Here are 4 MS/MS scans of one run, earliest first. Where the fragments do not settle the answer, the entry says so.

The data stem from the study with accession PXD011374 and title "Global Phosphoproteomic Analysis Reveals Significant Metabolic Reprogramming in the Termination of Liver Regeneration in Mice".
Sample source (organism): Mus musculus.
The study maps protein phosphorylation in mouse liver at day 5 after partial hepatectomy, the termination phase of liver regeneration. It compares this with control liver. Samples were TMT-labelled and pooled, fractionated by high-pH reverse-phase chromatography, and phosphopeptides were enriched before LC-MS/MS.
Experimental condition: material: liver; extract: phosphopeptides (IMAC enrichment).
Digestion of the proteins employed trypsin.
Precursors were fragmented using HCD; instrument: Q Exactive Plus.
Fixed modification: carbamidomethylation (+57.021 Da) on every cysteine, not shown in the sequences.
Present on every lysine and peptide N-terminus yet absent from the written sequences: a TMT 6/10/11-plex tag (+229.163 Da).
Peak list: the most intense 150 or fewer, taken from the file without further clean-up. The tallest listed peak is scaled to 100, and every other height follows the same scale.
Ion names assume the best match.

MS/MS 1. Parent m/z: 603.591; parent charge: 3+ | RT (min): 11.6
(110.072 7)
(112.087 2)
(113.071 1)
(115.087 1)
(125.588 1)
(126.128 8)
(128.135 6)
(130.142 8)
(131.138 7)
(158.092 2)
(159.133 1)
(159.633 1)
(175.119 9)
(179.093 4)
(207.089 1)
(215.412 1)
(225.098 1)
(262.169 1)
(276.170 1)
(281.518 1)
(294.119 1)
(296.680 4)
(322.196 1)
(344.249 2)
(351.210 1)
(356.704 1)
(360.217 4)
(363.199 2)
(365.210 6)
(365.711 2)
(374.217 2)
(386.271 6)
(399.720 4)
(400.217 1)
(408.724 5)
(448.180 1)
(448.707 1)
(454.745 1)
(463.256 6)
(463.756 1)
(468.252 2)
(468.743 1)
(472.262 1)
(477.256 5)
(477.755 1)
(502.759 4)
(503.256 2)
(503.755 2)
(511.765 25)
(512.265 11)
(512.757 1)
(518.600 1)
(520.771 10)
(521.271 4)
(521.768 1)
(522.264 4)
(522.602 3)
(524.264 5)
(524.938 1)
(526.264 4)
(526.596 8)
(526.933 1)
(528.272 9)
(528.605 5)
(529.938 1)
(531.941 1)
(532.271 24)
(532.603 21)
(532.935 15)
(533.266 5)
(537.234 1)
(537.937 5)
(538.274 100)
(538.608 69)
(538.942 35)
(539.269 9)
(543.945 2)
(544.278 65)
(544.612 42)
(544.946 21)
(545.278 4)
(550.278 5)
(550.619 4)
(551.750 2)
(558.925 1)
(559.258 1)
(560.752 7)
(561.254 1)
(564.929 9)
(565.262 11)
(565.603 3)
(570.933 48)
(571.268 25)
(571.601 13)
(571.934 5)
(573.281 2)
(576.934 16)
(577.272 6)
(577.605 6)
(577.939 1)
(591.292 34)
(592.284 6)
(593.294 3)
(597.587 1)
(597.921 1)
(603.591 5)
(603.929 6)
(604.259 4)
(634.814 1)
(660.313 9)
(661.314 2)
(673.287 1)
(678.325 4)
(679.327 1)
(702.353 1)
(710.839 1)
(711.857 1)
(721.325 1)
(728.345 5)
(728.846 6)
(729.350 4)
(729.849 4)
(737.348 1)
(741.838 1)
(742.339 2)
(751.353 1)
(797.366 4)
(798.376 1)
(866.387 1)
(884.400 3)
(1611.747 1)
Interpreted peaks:
y_1 +R	175.119
y_2 +T	276.170
y_3 +S	363.199
y_5 +PM	591.292
y_7 2+ +HS[Phospho]	448.180
b_1 +R	386.271
b_2 2+ +H	262.169
y_1-NH3	158.092
y_5-H2O	573.281
y_6-H3PO4	660.313
y_7-H3PO4	797.366
y_8-H3PO4	884.400
b_3-H3PO4 2+	296.680
b_4-H3PO4 2+	365.210
b_5-H3PO4 2+	408.724
b_5-H2O 2+	448.707
b_6-H3PO4 2+	477.256
b_7-H3PO4 2+	560.752
p-H3PO4 3+	570.933
p-H2O 3+	597.587
p 3+	603.591
H immonium	110.072
R-NH3 immonium	112.087
reporter	126.128
reporter	128.135
reporter	130.142
reporter	131.138
b_4-H3PO4 2+ M+1	365.711
b_6-H3PO4 2+ M+1	477.755
b_7-H3PO4 2+ M+1	561.254
p-H3PO4 3+ M+1	571.268
p-H3PO4 3+ M+2	571.601
p-H3PO4 3+ M+3	571.934
p-H2O 3+ M+1	597.921
p 3+ M+1	603.929
p 3+ M+2	604.259
y_6-H3PO4 M+1	661.314
y_7-H3PO4 M+1	798.376
Call: RHS[Phospho]HSHS[Phospho]PMSTR, very high

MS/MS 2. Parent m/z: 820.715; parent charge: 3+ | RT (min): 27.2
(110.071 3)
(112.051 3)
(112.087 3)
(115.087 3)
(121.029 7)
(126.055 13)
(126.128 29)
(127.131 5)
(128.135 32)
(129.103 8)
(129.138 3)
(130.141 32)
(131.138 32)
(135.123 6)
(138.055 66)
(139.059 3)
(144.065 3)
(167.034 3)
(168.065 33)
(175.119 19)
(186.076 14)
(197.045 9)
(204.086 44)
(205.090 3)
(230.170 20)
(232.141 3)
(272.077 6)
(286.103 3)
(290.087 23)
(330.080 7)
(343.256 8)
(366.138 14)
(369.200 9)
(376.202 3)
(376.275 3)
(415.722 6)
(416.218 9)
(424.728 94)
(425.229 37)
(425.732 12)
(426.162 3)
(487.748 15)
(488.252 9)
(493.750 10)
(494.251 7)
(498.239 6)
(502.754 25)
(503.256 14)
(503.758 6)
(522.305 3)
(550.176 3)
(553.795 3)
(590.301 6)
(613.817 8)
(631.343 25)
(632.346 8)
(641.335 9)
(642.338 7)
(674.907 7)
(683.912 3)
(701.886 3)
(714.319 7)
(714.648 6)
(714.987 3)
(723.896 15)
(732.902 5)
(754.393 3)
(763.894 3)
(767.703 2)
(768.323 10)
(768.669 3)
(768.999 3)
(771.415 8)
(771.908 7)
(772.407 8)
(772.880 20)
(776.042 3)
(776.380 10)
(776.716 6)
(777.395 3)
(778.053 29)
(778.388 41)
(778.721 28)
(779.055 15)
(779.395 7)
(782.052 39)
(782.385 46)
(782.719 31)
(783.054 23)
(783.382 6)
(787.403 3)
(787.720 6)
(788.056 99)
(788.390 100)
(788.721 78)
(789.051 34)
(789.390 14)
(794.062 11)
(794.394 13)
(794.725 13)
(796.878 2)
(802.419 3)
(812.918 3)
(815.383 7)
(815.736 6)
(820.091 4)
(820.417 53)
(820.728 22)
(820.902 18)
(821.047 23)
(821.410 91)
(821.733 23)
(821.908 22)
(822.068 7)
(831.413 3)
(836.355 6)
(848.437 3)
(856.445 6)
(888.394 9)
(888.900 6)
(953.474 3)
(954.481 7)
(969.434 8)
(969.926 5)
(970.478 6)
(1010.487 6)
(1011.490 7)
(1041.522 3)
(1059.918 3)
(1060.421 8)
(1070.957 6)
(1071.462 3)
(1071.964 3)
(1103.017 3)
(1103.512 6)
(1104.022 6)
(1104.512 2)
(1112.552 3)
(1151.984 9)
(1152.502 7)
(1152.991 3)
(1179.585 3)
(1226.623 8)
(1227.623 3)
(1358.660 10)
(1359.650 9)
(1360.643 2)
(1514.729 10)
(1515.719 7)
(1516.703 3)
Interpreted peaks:
y_1 +R	175.119
y_2 +G	232.141
y_3 +H	369.200
y_4 +E	498.239
y_6 2+ +PR	376.202
y_7 +P	848.437
y_7 2+	424.728
b_1 +L	343.256
b_3 +CQ	631.343
b_5 +PQ	856.445
b_7 +NA	1041.522
b_10 +TTD	1358.660
y_7-NH3	831.413
y_7-H2O 2+	415.722
y_7-NH3 2+	416.218
y_9-H3PO4 2+	502.754
b_6-NH3	953.474
b_12-H3PO4	1514.729
p-H3PO4 3+	788.056
H immonium	110.071
R-NH3 immonium	112.087
intact tag	230.170
reporter	126.128
reporter	127.131
reporter	128.135
reporter	129.138
reporter	130.141
reporter	131.138
y_7 2+ M+1	425.229
y_7 2+ M+2	425.732
y_9-H3PO4 2+ M+1	503.256
y_9-H3PO4 2+ M+2	503.758
b_3 M+1	632.346
p-H3PO4 3+ M+1	788.390
p-H3PO4 3+ M+2	788.721
p-H3PO4 3+ M+3	789.051
Call: LCQPQNATTDSS[Phospho]PPREHGR, high; else LCQPQNATTDS[Phospho]SPPREHGR, very low

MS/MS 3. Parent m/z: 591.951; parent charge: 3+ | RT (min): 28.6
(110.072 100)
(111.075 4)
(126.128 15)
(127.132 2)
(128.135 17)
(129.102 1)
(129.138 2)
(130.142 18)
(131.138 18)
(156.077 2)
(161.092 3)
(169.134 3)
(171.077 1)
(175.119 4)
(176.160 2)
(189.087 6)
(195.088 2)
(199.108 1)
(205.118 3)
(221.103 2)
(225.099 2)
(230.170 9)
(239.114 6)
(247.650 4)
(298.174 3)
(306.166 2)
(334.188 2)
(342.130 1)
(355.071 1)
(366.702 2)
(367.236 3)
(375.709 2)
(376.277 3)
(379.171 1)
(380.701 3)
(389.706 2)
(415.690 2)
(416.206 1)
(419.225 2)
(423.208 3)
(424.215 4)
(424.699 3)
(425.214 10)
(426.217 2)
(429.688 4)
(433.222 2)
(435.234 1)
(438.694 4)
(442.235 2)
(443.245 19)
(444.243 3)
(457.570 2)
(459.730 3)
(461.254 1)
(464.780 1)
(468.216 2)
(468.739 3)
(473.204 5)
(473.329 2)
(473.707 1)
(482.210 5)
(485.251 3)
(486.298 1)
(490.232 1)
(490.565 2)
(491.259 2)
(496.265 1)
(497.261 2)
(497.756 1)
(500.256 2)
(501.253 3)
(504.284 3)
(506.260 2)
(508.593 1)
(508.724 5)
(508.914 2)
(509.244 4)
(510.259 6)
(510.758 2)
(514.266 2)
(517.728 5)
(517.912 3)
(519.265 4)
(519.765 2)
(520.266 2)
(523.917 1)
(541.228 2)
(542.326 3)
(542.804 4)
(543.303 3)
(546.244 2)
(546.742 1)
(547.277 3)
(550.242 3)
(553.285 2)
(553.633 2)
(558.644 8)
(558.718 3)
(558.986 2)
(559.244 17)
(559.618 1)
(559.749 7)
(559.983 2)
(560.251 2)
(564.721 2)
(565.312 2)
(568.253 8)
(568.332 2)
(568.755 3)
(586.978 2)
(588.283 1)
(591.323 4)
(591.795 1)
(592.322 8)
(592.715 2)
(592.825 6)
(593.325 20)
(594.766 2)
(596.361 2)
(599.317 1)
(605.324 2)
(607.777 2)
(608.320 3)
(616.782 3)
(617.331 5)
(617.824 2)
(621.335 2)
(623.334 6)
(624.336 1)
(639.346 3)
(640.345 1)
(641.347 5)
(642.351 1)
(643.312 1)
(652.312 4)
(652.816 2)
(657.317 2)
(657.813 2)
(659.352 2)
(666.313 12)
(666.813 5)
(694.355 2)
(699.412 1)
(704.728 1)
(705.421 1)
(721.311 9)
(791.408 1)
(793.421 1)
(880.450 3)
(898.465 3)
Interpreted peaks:
y_2 +SV	205.118
y_3 +T	306.166
y_6 +PVH	639.346
y_9 +SAT	898.465
b_3 +GSS[Phospho]	541.228
b_6 2+ +PTH	438.694
b_7 2+ +S	482.210
b_8 2+ +A	517.728
b_9 2+ +T	568.253
b_10 2+ +P	616.782
b_11 2+ +V	666.313
y_4-H2O	425.214
y_6-H2O	621.335
y_8-H2O	793.421
y_9-H2O	880.450
b_3-H3PO4	443.245
b_5-H3PO4	641.347
b_5-H2O	721.311
b_6-H3PO4 2+	389.706
b_6-H2O 2+	429.688
b_7-H3PO4 2+	433.222
b_7-H2O 2+	473.204
b_8-H3PO4 2+	468.739
b_8-H2O 2+	508.724
b_9-H3PO4 2+	519.265
b_9-H2O 2+	559.244
b_10-H2O 2+	607.777
b_11-H3PO4 2+	617.331
internal-TS-CO	161.092
internal-TS-H2O	171.077
internal-TS	189.087
internal-PT	199.108
internal-TH-H2O	221.103
internal-HS	225.099
internal-TH	239.114
internal-TPV	298.174
internal-PVH	334.188
internal-TPVH	435.234
H immonium	110.072
intact tag	230.170
reporter	126.128
reporter	127.132
reporter	128.135
reporter	129.138
reporter	130.142
reporter	131.138
H immonium M+1	111.075
y_4-H2O M+1	426.217
b_7-H2O 2+ M+1	473.707
b_9-H3PO4 2+ M+1	519.765
b_9-H3PO4 2+ M+2	520.266
b_9-H2O 2+ M+1	559.749
b_9-H2O 2+ M+2	560.251
b_9 2+ M+1	568.755
y_6 M+1	640.345
b_5-H3PO4 M+1	642.351
b_11 2+ M+1	666.813
Call: GSS[Phospho]PTHSATPVHTSV, moderate; else GS[Phospho]SPTHSATPVHTSV, very low

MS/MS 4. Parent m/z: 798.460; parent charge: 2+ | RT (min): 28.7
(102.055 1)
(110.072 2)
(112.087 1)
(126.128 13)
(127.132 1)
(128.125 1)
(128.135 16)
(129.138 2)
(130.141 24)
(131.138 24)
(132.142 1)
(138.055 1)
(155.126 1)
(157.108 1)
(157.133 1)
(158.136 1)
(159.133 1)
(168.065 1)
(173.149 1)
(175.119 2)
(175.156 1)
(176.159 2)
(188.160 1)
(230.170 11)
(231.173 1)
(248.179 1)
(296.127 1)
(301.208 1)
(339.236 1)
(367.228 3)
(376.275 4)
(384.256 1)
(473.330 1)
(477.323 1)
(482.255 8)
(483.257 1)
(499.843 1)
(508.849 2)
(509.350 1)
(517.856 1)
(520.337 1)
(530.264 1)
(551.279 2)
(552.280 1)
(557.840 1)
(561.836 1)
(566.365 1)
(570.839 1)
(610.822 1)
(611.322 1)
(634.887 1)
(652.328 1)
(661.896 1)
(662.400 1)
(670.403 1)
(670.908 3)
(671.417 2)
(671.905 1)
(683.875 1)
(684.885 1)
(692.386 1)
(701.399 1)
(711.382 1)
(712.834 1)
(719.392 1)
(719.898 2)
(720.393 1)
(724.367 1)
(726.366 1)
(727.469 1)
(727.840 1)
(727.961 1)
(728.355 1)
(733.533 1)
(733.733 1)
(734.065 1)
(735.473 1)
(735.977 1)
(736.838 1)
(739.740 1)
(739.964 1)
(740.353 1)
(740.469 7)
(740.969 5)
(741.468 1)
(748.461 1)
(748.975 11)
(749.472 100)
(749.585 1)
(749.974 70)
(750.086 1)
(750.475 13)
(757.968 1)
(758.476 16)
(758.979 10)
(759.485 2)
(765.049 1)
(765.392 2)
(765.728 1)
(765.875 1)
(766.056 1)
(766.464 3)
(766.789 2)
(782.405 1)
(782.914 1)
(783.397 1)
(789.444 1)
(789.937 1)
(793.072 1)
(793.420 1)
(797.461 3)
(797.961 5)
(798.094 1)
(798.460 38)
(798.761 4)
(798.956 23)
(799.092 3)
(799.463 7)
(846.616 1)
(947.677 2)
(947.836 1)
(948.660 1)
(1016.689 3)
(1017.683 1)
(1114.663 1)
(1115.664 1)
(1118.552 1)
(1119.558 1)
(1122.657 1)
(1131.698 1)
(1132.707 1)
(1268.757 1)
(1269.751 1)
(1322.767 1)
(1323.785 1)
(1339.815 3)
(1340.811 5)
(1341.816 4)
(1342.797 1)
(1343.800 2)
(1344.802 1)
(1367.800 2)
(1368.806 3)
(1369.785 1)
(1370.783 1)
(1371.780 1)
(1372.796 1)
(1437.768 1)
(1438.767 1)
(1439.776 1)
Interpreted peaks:
y_1 +K	376.275
y_2 +K	733.533
y_3 +L	846.616
y_5 +S[Phospho]T	1114.663
y_5 2+	557.840
b_1 +H	367.228
b_2 +D	482.255
b_6 2+	610.822
y_5-H3PO4	1016.689
y_5-H3PO4 2+	508.849
y_6-H3PO4 2+	566.365
b_3-H3PO4	551.279
b_4-H3PO4	652.328
b_6-H3PO4	1122.657
b_6-H3PO4 2+	561.836
a_1	339.236
p-H3PO4 2+	749.472
p 2+	798.460
H immonium	110.072
intact tag	230.170
reporter	126.128
reporter	127.132
reporter	128.125
reporter	128.135
reporter	129.138
reporter	130.141
reporter	131.138
reporter M+1	132.142
intact tag M+1	231.173
b_2 M+1	483.257
y_5-H3PO4 2+ M+1	509.350
b_3-H3PO4 M+1	552.280
b_6 2+ M+1	611.322
p-H3PO4 2+ M+1	749.974
p-H3PO4 2+ M+2	750.475
p 2+ M+1	798.956
p 2+ M+2	799.463
y_5 M+1	1115.664
Call: HDS[Phospho]TLKK, high